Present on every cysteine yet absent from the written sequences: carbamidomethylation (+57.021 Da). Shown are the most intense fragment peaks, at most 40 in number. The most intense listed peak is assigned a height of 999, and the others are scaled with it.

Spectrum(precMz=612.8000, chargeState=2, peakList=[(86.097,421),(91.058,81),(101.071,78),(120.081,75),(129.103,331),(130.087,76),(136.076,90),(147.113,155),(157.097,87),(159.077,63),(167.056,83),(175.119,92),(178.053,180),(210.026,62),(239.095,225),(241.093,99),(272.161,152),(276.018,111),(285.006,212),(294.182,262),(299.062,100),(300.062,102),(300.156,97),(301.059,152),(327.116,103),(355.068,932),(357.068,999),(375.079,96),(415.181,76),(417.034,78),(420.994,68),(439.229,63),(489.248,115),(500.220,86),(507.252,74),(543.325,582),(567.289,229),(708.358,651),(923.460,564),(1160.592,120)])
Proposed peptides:
1. K[Formyl]M[Oxidation]NVPTTDFK, very low, 25%
2. [Formyl]-KM[Oxidation]NVPTTDFK, very low, 15%
The fragments leave the site open.
Precursor neutral mass: 1223.585 Da
Ion assignments under the best match: 708.358 y6, 129.103 a1, 294.182 y2, 147.113 y1, 500.220 b4-NH3, 130.087 y1-NH3, 120.081 imm F

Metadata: Sample origin: Flavobacterium johnsoniae. Conditions of this sample: strain: CJ1827 (streptomycin-resistant derivative of ATCC 17061); material: cell lysate; medium: Casitone Yeast Extract (CYE); extract: anti-GFP co-immunoprecipitation after DSSO cross-linking. Protein cleavage by trypsin. Which instrument? Q Exactive Plus. Peaks come from MaxQuant's processed lists, in which most multiply charged fragments are given as 1+.